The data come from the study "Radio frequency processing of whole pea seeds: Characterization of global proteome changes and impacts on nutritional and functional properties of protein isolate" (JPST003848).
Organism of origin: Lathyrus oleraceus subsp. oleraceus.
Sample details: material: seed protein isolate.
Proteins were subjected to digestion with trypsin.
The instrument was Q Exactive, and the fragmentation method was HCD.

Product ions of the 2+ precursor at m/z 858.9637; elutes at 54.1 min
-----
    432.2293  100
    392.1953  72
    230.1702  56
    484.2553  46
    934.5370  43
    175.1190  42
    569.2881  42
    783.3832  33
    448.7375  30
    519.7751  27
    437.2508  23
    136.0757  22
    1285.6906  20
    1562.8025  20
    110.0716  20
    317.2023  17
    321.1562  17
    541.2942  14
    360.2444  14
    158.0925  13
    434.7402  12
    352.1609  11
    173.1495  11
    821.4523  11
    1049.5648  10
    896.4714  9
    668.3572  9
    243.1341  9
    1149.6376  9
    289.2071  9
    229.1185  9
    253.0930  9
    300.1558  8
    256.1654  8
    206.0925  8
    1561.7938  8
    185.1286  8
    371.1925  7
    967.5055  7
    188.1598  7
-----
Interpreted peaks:
175.1190 → y(1) +R
437.2508 → y(3) +VY
821.4523 → y(7)
934.5370 → y(8) +L
1049.5648 → y(9) +D
1285.6906 → y(11) +HV
317.2023 → b(1) +[+229.1629]-S
432.2293 → b(2) +D
569.2881 → b(3) +H
668.3572 → b(4) +V
783.3832 → b(5) +D
896.4714 → b(6) +L
448.7375 → b(6)^2
967.5055 → b(7) +A
484.2553 → b(7)^2
519.7751 → b(8)^2 +A
158.0925 → y(1)-NH3
321.1562 → y(2)-NH3
289.2071 → a(1)
541.2942 → a(3)
185.1286 → internal-LA
229.1185 → internal-DL
243.1341 → internal-LE
253.0930 → internal-DH
256.1654 → internal-LAA
300.1558 → internal-DLA
352.1609 → internal-DHV
371.1925 → internal-DLAA
110.0716 → H immonium
136.0757 → Y immonium
230.1702 → tag ion
Leading candidate: [+229.1629]-SDHVDLAALEVYR (almost certain, 99%)
Modifications: a TMT 6/10/11-plex tag on the N-terminus
Calculated mass: 1715.9045 Da
Cleavages seen: 10 of 12
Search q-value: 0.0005
Source protein: Alpha-dioxygenase PIOX (alphaDOX1, Q5GQ66)
Protein positions: 478-490